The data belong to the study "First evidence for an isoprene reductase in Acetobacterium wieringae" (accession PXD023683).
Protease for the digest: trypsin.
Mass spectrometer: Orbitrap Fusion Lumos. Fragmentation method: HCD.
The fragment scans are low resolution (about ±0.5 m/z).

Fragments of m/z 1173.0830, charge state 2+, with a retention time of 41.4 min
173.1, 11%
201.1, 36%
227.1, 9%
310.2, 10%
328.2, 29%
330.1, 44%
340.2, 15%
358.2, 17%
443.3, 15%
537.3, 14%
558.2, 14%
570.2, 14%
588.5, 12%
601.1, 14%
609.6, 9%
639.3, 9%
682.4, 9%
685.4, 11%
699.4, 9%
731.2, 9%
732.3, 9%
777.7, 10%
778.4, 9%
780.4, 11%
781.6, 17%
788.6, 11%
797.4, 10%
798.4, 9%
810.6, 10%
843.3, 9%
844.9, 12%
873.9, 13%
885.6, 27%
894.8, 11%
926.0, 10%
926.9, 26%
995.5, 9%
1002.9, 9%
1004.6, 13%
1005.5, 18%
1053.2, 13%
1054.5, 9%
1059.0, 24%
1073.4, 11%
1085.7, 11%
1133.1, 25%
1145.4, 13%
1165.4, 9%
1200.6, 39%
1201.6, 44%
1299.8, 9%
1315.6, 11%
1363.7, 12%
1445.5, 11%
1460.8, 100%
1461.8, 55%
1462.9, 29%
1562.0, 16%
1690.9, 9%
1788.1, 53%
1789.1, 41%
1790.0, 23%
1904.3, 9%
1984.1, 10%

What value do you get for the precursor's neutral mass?
Computed: 2344.151 Da. Method: (m/z − 1.00728) × 2.

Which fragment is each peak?
1004.6 y8, 1200.6 y10, 601.1 y10++, 1363.7 y11, 682.4 y11++, 1460.8 y12, 731.2 y12++, 1562.0 y13, 781.6 y13++, 1690.9 y14, 1788.1 y15, 894.8 y15++, 1073.4 y18++, 201.1 b2, 330.1 b3, 443.3 b4, 558.2 b5, 885.6 b8, 1145.4 b10, 1085.7 y9-H2O, 173.1 a2, 1461.8 y12 isotope, 1789.1 y15 isotope

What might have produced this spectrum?
SIELDPETPYPVINLMEEQK, probability 0.99

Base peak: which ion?
The m/z 1460.8 peak is y12, meaning the last 12 residues (PYPVINLMEEQK), charge 1+.

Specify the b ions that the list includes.
b2, b3, b4, b5, b8 and b10.